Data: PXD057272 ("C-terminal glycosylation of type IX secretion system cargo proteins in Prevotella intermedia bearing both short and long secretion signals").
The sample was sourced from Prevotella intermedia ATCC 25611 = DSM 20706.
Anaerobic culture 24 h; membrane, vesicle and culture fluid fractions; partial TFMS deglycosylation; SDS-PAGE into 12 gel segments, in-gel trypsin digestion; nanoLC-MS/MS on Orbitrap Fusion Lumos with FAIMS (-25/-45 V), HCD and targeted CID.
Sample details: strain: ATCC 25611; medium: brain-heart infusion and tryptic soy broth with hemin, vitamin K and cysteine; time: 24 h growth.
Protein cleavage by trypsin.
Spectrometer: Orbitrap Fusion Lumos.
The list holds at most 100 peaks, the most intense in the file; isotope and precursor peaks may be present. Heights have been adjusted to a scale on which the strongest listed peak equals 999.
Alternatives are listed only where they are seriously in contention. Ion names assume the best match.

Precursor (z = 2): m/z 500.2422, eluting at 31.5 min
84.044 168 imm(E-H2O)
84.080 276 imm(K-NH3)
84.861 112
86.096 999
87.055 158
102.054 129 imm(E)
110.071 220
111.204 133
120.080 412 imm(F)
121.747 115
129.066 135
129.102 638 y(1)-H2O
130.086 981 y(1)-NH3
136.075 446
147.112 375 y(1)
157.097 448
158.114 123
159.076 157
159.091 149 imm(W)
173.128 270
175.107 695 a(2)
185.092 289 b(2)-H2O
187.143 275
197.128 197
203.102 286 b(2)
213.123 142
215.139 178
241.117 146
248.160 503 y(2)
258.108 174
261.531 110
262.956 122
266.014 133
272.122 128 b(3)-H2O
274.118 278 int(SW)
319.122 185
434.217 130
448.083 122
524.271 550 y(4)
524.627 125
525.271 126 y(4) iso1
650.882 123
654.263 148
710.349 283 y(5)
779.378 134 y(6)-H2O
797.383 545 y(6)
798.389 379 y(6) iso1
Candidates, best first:
1) TTSWFETK (99%)
Mods: none | Formula: C46H66N10O15 | Theoretical neutral mass: 998.4709 Da | Share of listed intensity explained: 57% | Bonds covered: 5 of 7 | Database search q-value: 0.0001